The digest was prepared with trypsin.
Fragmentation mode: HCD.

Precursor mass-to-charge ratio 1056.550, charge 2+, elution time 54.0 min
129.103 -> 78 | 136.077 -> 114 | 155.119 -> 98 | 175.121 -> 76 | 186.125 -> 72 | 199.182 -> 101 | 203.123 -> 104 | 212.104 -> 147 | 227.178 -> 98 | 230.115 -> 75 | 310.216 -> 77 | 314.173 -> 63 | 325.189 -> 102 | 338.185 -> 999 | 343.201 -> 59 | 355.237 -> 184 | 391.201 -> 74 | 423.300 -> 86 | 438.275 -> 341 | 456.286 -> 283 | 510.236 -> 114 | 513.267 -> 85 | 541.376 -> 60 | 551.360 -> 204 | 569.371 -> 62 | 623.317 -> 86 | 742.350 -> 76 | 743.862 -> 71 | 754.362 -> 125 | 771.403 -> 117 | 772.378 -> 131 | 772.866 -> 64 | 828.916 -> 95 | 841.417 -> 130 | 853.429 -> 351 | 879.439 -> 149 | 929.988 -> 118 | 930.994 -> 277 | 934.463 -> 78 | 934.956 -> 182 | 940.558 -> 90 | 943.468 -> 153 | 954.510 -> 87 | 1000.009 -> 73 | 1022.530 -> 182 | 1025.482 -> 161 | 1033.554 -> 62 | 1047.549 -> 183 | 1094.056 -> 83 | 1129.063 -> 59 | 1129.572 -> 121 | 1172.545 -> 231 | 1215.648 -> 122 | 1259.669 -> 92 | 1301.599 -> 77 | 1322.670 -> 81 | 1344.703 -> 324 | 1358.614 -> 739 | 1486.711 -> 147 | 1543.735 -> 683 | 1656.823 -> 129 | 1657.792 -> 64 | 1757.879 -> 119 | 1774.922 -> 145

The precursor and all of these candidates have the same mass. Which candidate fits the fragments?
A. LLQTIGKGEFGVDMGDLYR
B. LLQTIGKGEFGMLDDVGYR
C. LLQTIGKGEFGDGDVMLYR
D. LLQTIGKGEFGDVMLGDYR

Best fit: D
Count the b and y ions that match: 24 for A, 22 for B, 24 for C and 27 for D.

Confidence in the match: 0.99
Peak labels: 136.08 [Y immonium], 175.12 [y1], 186.13 [int GK], 199.18 [a2], 212.10 [int QT-H2O], 227.18 [b2], 230.12 [int QT], 325.19 [int LQT-H2O], 338.19 [y2], 343.20 [int LQT], 355.24 [b3], 438.28 [b4-H2O], 456.29 [b4], 510.24 [y4], 541.38 [a5], 551.36 [b5-H2O], 569.37 [b5], 623.32 [y5], 743.86 [y13^2], 754.36 [y6], 772.38 [y14^2], 828.92 [y15^2], 853.43 [y7], 879.44 [y16^2], 934.46 [y17-H2O^2], 934.96 [y17-NH3^2], 940.56 [b9], 943.47 [y17^2], 1000.01 [y18^2], 1025.48 [y9], 1047.55 [p-H2O^2], 1172.55 [y10], 1259.67 [b12], 1301.60 [y11], 1358.61 [y12], 1486.71 [y13], 1543.74 [y14], 1656.82 [y15], 1757.88 [y16], 1774.92 [b17]